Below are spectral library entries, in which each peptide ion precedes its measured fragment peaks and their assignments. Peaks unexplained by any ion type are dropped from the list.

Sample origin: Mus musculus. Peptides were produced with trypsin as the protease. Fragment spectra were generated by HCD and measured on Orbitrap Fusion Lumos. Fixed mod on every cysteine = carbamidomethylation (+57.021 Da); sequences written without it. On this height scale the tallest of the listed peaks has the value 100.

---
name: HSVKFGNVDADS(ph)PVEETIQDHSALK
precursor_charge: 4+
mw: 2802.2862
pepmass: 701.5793
mz_values: [225.098, 241.081, 259.092, 260.197, 324.166, 418.267, 426.726, 435.236, 492.750, 506.774, 528.268, 555.325, 585.779, 586.285, 620.293, 635.817, 636.324, 668.818, 670.350, 718.352, 718.854, 725.360, 733.877, 734.383, 767.342, 780.400, 781.386, 798.409, 825.898, 869.454, 889.421, 911.489, 984.480, 1012.534, 1123.570, 1141.582, 1239.578, 1252.604, 1270.624]
intensity_values: [42, 17, 20, 19, 16, 27, 19, 16, 30, 18, 20, 56, 21, 24, 92, 21, 22, 50, 55, 37, 42, 17, 26, 33, 20, 17, 38, 100, 16, 17, 20, 55, 22, 61, 18, 48, 17, 23, 86]
ann: ["b(2)", "int EE-18", "int EE", "y(2)", "b(3)", "y(4)", "b(8)-17^2", "b(8)^2", "b(9)^2", "y(9)^2", "b(10)^2", "y(5)", "b(11)^2", "b(11)^2 M+1", "b(12)-98^2", "y(11)^2", "y(11)^2 M+1", "b(13)-98^2", "y(6)", "b(14)-98^2", "b(14)-98^2 M+1", "y(13)-17^2", "y(13)^2", "y(13)^2 M+1", "b(14)^2", "y(7)-18", "y(7)-17", "y(7)", "y(15)-98^2", "b(8)", "y(24)^3", "y(8)", "b(9)", "y(9)", "y(10)-18", "y(10)", "b(12)-98", "y(11)-18", "y(11)"]
P(correct): 99%

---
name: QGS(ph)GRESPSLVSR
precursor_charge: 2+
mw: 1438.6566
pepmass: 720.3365
mz_values: [175.119, 245.122, 262.153, 544.300, 578.809, 658.392, 671.347, 711.333, 711.828, 745.422, 874.466]
intensity_values: [8, 3, 2, 5, 3, 4, 100, 16, 29, 4, 6]
ann: ["y(1)", "y(2)-17", "y(2)", "y(10)^2", "y(11)-98^2", "y(6)", "p-98^2", "p-18^2", "p-17^2", "y(7)", "y(8)"]
P(correct): 99%